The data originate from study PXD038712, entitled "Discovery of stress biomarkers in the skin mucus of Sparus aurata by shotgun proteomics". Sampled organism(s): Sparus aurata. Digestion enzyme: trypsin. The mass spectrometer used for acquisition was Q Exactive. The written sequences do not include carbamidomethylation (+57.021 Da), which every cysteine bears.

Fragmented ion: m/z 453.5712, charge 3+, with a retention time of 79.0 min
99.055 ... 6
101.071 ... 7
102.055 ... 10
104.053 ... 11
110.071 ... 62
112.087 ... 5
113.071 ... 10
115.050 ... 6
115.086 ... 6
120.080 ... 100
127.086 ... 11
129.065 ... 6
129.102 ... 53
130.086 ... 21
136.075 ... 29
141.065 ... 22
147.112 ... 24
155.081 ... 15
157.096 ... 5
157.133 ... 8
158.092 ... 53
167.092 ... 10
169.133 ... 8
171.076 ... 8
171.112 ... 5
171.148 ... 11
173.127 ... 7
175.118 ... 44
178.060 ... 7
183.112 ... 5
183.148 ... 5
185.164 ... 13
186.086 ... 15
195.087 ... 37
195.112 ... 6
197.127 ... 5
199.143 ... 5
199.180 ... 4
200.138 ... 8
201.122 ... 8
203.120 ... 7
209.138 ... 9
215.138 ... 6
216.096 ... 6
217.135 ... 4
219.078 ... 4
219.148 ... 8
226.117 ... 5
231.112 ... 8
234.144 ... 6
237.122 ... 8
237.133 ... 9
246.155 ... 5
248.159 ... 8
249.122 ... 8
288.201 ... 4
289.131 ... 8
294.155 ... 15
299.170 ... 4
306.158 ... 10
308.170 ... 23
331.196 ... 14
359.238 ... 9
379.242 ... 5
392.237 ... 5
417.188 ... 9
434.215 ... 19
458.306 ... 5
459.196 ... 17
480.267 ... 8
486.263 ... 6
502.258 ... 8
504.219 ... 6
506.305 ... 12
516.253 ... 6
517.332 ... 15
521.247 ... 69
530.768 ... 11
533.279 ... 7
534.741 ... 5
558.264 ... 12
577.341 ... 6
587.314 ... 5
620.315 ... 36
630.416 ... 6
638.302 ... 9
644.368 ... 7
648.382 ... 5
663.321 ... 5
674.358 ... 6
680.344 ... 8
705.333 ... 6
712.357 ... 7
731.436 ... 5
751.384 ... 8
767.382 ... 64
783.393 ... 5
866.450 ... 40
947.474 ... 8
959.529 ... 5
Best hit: NALGHVFVSQMR
How sure: near certain
Not ruled out: nothing close
Precursor mass error: -0.5 ppm; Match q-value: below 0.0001; From protein: Enoyl CoA hydratase domain containing 2 (ECHDC2, A0A671VB09); Position in protein: 95-106; Taxon: Sparus aurata
Assigned peaks:
ion	m/z
y1 +R	175.118
y2 +M	306.158
y3 +Q	434.215
y4 +S	521.247
y5 +V	620.315
y6 +F	767.382
y7 +V	866.450
y8^2+ +H	502.258
y9^2+ +G	530.768
y10^2+ +L	587.314
b2 +NA	186.086
b3 +L	299.170
y2-NH3	289.131
y3-NH3	417.188
y4-NH3	504.219
a2	158.092
internal GH-CO	167.092
internal LG	171.112
internal GH	195.087
internal HV-CO	209.138
internal SQ	216.096
internal HV	237.133
internal GHV	294.155
internal LGH	308.170
immonium Q	101.071
immonium M	104.053
immonium H	110.071
immonium R-NH3	112.087
immonium F	120.080